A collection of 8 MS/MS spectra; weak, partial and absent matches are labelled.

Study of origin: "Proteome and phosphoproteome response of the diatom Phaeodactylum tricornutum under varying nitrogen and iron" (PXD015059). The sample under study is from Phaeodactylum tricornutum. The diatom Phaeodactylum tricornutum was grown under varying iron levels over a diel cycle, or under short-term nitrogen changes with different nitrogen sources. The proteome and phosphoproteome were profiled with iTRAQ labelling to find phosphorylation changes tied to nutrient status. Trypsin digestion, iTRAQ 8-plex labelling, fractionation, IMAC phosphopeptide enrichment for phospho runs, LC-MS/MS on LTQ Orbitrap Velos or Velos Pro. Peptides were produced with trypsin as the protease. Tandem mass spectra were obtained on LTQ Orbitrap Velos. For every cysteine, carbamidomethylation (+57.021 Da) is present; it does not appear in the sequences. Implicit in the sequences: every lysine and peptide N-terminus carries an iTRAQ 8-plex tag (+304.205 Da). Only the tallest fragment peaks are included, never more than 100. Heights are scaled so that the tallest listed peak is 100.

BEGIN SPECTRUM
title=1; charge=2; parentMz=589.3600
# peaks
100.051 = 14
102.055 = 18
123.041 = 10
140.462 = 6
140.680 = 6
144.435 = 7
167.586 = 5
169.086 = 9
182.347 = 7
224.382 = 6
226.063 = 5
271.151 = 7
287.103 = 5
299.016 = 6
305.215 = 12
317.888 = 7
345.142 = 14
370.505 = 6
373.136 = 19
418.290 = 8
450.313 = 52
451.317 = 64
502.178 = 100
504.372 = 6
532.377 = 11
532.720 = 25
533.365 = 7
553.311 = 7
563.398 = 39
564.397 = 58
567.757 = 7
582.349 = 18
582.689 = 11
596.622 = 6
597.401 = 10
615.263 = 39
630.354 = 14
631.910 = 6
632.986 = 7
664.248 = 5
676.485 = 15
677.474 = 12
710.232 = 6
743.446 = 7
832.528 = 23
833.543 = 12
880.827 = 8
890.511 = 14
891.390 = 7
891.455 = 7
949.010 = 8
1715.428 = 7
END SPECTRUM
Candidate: no reliable match

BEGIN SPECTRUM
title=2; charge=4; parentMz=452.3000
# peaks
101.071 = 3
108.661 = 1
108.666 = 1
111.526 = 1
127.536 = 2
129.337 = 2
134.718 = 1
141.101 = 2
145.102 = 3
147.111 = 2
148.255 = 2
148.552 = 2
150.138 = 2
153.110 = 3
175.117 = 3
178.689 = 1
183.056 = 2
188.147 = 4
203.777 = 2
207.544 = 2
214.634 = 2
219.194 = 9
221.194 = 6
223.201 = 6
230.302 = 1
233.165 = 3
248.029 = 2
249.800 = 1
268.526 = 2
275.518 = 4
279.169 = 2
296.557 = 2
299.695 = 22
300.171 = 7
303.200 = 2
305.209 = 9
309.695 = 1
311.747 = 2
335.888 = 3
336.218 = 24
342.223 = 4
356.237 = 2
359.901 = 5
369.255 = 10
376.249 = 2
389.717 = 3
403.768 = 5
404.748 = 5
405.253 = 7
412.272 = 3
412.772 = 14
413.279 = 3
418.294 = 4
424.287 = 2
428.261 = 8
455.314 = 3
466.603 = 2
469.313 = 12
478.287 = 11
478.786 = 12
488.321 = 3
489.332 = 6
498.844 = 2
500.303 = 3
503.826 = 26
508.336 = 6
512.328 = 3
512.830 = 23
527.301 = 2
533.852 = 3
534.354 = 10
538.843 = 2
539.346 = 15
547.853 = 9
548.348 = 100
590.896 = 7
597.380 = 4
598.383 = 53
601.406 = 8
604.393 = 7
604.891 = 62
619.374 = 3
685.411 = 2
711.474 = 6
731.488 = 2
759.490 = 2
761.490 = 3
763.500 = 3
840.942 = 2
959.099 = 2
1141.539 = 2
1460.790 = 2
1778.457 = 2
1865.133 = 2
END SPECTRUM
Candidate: KSISALFK
Probability correct: 75%
Interpreted peaks: [(548.348, "b5^2+"), (604.891, "b6^2+"), (598.383, "y2"), (503.826, "b4-H2O^2+"), (512.830, "b4^2+"), (299.695, "y2^2+"), (539.346, "b5-H2O^2+"), (412.772, "b2^2+"), (469.313, "b3^2+"), (369.255, "b1^2+"), (305.209, "whole tag"), (403.768, "b2-H2O^2+"), (356.237, "y3^2+")]

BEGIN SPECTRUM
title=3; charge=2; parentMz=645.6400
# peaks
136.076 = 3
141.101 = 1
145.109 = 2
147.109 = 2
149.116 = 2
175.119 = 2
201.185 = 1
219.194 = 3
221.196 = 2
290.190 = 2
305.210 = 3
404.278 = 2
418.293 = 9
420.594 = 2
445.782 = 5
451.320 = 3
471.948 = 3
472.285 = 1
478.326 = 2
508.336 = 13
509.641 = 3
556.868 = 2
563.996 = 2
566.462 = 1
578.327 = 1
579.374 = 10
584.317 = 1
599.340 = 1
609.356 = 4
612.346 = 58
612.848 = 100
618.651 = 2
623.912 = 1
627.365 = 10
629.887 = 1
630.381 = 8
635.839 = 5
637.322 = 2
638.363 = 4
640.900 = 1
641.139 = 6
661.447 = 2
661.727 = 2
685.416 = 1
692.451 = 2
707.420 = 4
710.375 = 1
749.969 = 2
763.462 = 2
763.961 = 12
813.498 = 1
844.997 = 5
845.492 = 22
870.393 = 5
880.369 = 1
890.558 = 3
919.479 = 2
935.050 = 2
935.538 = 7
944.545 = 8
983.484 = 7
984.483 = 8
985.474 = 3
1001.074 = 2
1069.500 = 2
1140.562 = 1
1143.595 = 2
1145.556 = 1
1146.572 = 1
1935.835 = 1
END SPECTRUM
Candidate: no reliable match

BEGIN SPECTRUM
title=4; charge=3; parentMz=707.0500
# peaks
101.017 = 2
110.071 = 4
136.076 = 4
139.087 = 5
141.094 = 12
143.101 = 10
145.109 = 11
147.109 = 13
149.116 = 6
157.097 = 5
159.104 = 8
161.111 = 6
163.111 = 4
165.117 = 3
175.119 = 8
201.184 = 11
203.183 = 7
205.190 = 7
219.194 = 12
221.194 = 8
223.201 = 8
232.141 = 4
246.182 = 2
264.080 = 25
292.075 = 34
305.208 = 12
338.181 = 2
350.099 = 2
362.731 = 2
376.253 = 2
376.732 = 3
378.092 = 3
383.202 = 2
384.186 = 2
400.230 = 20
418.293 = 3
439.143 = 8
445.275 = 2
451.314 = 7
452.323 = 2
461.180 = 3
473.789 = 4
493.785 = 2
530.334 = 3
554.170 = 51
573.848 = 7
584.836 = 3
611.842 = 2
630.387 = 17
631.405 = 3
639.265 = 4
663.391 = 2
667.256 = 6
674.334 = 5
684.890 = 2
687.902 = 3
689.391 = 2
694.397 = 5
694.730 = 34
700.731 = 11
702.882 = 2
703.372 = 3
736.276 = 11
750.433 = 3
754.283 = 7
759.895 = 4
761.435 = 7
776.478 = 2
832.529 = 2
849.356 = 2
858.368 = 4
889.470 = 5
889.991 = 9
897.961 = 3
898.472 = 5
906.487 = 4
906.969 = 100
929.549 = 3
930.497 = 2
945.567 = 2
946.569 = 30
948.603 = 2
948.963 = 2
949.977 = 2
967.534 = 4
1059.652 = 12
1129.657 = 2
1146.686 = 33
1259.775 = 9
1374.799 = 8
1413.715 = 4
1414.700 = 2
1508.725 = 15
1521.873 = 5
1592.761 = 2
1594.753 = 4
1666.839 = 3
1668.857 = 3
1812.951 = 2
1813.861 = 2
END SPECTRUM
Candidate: not identified

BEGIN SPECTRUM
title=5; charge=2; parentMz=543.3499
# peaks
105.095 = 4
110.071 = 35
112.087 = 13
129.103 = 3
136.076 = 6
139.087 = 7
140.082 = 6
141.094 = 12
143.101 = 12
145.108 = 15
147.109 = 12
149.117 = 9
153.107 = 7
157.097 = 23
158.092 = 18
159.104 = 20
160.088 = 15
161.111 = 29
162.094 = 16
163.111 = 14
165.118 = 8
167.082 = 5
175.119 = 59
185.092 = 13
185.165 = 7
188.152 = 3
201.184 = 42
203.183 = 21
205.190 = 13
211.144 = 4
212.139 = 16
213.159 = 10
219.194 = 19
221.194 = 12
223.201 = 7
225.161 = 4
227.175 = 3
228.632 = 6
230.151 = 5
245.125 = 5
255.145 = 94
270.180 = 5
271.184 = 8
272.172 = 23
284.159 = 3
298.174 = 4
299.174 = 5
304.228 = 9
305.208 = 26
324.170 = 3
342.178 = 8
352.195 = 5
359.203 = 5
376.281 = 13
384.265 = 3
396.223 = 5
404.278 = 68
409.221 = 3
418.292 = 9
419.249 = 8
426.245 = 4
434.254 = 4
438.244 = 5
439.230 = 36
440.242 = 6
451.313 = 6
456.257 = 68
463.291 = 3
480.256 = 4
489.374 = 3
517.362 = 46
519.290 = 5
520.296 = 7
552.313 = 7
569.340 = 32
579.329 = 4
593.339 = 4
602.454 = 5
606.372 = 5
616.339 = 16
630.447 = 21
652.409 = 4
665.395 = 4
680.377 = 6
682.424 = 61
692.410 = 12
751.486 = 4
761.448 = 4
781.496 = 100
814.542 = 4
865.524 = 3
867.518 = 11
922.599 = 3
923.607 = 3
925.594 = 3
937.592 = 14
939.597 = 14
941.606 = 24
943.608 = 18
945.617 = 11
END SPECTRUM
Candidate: VLLPSPR
Probability correct: 90%
Interpreted peaks: [(255.145, "y2-NH3"), (456.257, "y4"), (404.278, "b1"), (682.424, "y6"), (175.119, "y1"), (517.362, "b2"), (439.230, "y4-NH3"), (569.340, "y5"), (157.097, "int PS-CO"), (272.172, "y2"), (630.447, "b3"), (158.092, "y1-NH3"), (112.087, "Imm-R-NH3"), (185.092, "int PS"), (376.281, "a1"), (342.178, "y3-NH3"), (552.313, "y5-NH3"), (228.632, "y4^2+"), (602.454, "a3"), (438.244, "y4-H2O"), (167.082, "int PS-H2O"), (359.203, "y3"), (298.174, "int LPS"), (814.542, "b5"), (211.144, "int LP"), (665.395, "y6-NH3"), (489.374, "a2"), (227.175, "int LL")]

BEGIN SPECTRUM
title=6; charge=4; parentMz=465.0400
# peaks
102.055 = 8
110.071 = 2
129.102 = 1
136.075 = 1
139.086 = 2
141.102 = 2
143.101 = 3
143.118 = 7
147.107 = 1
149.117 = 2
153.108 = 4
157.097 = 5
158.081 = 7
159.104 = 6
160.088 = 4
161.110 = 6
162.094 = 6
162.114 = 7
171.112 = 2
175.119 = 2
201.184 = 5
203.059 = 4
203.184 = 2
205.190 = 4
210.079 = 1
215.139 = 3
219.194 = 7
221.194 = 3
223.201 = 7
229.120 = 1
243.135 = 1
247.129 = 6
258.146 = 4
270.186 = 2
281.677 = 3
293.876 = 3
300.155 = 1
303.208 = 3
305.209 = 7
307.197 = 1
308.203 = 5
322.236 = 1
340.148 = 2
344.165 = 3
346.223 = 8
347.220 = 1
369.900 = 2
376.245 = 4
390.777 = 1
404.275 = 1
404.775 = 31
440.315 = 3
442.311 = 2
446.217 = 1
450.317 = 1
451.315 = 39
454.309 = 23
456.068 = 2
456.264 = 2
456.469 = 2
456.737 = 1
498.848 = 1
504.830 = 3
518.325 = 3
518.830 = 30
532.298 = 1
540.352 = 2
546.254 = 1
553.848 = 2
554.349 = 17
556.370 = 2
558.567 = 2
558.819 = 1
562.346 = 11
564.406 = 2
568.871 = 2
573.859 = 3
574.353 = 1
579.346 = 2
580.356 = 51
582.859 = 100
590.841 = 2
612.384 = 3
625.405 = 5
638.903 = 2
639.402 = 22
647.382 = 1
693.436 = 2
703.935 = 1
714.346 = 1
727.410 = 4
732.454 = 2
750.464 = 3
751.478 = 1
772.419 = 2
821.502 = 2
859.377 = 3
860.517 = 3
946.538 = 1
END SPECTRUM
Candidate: AKVEAGIEK
Probability correct: 90%
Interpreted peaks: [(582.859, "b6^2+"), (580.356, "y2"), (451.315, "y1"), (404.775, "b2^2+"), (518.830, "b4^2+"), (454.309, "b3^2+"), (639.402, "b7^2+"), (554.349, "b5^2+"), (562.346, "y2-H2O"), (102.055, "Imm-E"), (305.209, "whole tag"), (143.118, "int GI-CO"), (376.245, "b1"), (750.464, "y4"), (281.677, "y2-H2O^2+"), (573.859, "b6-H2O^2+"), (693.436, "y3"), (732.454, "y4-H2O"), (821.502, "y5"), (171.112, "int GI"), (347.220, "y3^2+"), (574.353, "b6-NH3^2+"), (300.155, "int VEA")]

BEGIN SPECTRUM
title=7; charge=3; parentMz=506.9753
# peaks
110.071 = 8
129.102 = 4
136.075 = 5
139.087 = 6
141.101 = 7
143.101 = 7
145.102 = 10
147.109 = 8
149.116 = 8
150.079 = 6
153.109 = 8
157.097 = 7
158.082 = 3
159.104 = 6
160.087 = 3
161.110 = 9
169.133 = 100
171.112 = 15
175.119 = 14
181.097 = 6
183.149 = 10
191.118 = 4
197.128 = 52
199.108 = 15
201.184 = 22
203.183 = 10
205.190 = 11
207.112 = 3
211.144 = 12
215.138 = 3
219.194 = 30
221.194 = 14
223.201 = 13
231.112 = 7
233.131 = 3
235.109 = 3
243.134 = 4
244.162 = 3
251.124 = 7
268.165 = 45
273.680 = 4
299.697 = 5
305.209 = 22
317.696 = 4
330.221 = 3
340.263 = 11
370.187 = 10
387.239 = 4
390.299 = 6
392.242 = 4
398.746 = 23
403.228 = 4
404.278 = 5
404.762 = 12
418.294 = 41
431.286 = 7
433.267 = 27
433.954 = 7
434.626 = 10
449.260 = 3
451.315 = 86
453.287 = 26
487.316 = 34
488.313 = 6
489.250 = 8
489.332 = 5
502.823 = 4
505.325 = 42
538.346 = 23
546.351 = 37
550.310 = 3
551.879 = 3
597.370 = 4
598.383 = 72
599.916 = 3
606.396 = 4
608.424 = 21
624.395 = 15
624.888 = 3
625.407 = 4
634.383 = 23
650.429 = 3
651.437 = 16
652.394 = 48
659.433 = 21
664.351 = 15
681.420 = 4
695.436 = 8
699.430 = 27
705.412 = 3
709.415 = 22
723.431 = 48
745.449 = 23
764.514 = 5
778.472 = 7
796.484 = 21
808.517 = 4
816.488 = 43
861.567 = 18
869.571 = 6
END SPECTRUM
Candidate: ISFAPTFK
Probability correct: 98%
Interpreted peaks: [(451.315, "y1"), (598.383, "y2"), (723.431, "b4"), (652.394, "b3"), (505.325, "b2"), (418.294, "b1"), (487.316, "b2-H2O"), (699.430, "y3"), (398.746, "y4^2+"), (634.383, "b3-H2O"), (305.209, "whole tag"), (796.484, "y4"), (624.395, "a3"), (695.436, "a4"), (778.472, "y4-H2O"), (390.299, "a1"), (299.697, "y2^2+"), (681.420, "y3-H2O")]

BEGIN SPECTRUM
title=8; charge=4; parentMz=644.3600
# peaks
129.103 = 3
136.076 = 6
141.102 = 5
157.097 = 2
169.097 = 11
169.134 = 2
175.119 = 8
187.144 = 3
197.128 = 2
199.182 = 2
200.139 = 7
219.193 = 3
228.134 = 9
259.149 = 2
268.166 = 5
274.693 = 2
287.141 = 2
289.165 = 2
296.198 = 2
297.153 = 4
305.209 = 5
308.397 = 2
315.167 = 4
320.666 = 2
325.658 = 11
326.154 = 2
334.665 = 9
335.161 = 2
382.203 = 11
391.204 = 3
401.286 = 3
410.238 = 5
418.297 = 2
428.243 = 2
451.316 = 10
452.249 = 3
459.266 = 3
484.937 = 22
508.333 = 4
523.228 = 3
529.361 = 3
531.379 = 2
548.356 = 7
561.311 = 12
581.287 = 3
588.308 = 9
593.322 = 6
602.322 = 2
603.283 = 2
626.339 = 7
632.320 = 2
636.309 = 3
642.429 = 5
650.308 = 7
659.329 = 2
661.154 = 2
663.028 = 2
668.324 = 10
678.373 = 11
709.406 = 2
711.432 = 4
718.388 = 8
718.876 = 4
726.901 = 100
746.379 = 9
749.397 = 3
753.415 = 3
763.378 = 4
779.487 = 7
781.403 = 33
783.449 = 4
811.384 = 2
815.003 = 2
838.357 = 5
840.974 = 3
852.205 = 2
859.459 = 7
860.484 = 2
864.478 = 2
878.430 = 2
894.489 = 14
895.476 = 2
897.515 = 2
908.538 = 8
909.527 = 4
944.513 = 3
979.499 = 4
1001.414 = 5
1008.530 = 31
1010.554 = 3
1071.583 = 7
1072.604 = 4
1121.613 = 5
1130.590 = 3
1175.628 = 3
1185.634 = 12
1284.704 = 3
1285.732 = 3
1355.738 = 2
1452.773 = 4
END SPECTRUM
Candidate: no peptide assigned